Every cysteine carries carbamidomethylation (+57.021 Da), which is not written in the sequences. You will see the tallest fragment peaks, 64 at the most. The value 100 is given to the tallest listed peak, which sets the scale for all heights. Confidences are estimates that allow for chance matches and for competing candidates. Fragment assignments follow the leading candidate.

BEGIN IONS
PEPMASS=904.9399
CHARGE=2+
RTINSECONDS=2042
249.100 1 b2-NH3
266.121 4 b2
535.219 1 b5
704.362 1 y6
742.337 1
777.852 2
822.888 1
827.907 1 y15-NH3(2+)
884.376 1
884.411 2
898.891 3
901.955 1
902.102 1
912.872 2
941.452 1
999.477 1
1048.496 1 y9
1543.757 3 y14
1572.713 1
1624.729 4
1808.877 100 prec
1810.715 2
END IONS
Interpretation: HQPGDILTNEIEASER
Probability: 90%
Alternative assignments: -
Chemical formula: C75H121N23O29
Theoretical neutral mass: 1807.8701 Da
Backbone bonds with an ion: 4 of 15
Protein's organism: Caulobacter vibrioides
Precursor neutral mass: 1807.865 Da
Stretches of unproven order: H1-Q2, P3-D5, T8-E10, I11-R16

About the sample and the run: Organism of origin: Caulobacter vibrioides NA1000. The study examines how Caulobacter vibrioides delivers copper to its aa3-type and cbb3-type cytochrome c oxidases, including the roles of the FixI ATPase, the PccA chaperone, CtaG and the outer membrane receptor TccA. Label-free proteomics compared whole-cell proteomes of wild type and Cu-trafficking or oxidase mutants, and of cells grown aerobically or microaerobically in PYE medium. Proteins were proteolysed with trypsin. Data were collected on timsTOF Pro.